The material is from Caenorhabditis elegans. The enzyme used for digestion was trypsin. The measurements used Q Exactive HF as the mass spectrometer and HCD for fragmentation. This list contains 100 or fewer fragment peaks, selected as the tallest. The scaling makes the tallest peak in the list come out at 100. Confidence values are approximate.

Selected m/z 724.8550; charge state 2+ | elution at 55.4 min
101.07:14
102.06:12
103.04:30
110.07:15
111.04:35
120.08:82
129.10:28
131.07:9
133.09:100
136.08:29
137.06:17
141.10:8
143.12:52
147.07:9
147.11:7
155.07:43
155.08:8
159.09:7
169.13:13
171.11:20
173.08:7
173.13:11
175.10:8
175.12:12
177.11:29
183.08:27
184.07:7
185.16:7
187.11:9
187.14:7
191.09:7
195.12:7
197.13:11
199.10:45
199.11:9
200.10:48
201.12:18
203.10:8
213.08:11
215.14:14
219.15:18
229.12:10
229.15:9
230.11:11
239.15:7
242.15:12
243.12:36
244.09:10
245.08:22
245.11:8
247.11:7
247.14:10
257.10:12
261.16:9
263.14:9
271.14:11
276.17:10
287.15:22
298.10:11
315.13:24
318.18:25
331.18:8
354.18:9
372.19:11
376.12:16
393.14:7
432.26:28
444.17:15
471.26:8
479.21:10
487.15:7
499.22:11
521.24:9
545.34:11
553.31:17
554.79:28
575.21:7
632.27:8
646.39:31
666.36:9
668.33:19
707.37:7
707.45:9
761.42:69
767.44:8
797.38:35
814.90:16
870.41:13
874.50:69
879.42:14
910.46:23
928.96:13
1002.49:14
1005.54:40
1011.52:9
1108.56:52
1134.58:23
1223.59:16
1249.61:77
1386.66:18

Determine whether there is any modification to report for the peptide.
No, nothing to report.

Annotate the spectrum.
175.12 y1, 276.17 y2, 432.26 y4, 545.34 y5, 646.39 y6, 761.42 y7, 874.50 y8, 1005.54 y9, 1134.58 y10, 1249.61 y11, 200.10 b2, 315.13 b3, 444.17 b4, 575.21 b5, 183.08 b2-NH3, 298.10 b3-NH3, 376.12 int(DEM), 101.07 imm Q, 102.06 imm E

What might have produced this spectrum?
1. AQDEMIDTIGVTR (confidence 0.99)

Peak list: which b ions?
b2, b3, b4 and b5.